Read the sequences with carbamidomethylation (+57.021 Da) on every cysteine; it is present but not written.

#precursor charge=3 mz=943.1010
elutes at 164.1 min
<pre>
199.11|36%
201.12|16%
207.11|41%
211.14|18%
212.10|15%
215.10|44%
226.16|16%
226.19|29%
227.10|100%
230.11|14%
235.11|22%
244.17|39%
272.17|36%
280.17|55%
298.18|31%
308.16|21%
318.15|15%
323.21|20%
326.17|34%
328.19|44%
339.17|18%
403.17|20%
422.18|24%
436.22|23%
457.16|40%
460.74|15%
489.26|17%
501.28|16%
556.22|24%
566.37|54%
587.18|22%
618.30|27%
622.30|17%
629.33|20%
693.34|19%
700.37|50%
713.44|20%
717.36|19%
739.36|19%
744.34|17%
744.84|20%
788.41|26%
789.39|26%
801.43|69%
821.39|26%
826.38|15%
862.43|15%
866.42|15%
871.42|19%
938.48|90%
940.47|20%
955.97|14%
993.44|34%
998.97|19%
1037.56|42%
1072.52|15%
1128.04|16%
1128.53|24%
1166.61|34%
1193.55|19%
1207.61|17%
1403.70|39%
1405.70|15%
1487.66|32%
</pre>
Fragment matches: [(272.17, "y2 +PR"), (501.28, "y4 +TQ"), (629.33, "y5 +Q"), (700.37, "y6 +A"), (801.43, "y7 +T"), (938.48, "y8 +H"), (1037.56, "y9 +V"), (1166.61, "y10 +E"), (739.36, "y13^2+ +D(-18.01)DV"), (862.43, "y15^2+ +FV"), (998.97, "y17^2+ +SW"), (1072.52, "y18^2+ +F"), (866.42, "y22^3+"), (457.16, "b4"), (556.22, "b5 +V"), (460.74, "y8-H2O^2+"), (1128.04, "y19-NH3^2+"), (308.16, "int. PEV-H2O"), (326.17, "int. PEV"), (328.19, "int. VEV"), (1128.53, "y19-NH3^2+ isotope")]
Best hit: DDPEVQFSWFVD(-18.01)DVEVHTAQTQPR
ID confidence: 45%
Lower-ranked matches: DDPEVQFSWFVDD(-18.01)VEVHTAQTQPR (prob. 40%)
Neutral mass: 2826.281 Da

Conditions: The protein sample was treated with trypsin for digestion. Fragmentation was carried out by HCD, with Q Exactive HF as the instrument.